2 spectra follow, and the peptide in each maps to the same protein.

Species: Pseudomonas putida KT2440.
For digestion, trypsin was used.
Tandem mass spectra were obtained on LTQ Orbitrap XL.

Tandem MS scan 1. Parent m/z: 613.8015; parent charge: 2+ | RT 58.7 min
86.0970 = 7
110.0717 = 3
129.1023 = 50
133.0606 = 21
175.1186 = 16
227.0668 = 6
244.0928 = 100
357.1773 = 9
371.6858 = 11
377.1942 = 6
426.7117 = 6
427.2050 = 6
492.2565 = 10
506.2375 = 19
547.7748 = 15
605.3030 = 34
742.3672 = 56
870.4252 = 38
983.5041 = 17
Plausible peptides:
- DQIQHVEMAR (0.99)
Explained peaks: y(1) +R = 175.12 | y(3) +MA = 377.19 | y(4) +E = 506.24 | y(5) +V = 605.30 | y(6) +H = 742.37 | y(6)^2+ = 371.69 | y(7) +Q = 870.43 | y(8) +I = 983.50 | y(8)^2+ = 492.26 | b(2) +DQ = 244.09 | b(3) +I = 357.18 | y(7)-H2O^2+ = 426.71 | y(7)-NH3^2+ = 427.21 | y(9)-NH3^2+ = 547.77 | b(2)-NH3 = 227.07 | imm. L/I = 86.10 | imm. H = 110.07

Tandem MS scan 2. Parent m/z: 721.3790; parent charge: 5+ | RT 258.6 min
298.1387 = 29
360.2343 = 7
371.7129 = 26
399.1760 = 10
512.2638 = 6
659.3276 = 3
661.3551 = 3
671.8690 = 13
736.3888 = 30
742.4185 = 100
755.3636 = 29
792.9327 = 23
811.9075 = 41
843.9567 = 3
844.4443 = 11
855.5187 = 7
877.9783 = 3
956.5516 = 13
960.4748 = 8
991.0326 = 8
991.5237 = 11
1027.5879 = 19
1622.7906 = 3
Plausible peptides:
- FNHLFGQGKDFFALPEAVIEESVATLPGLDGRK (0.90)
Explained peaks: y(3) +GRK = 360.23 | y(7) = 742.42 | y(7)^2+ = 371.71 | y(9) +TL = 956.55 | y(10) +A = 1027.59 | y(13)^2+ +ESV = 671.87 | y(14)^2+ +E = 736.39 | y(15)^2+ +I = 792.93 | y(17)^2+ +AV = 877.98 | y(19)^2+ +PE = 991.03 | b(3) +FNH = 399.18 | b(4) +L = 512.26 | b(5) +F = 659.33 | b(13)^2+ = 755.36 | b(14)^2+ +L = 811.91 | b(17)^2+ +PEA = 960.47 | int PEA = 298.14

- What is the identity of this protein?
  Tryptophan--tRNA ligase (trpS, Q88NA1).

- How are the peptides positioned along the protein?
  DQIQHVEMAR (157-166), FNHLFGQGKDFFALPEAVIEESVATLPGLDGRK (172-204).

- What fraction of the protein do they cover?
  Of 449 residues, they cover 43 (10%).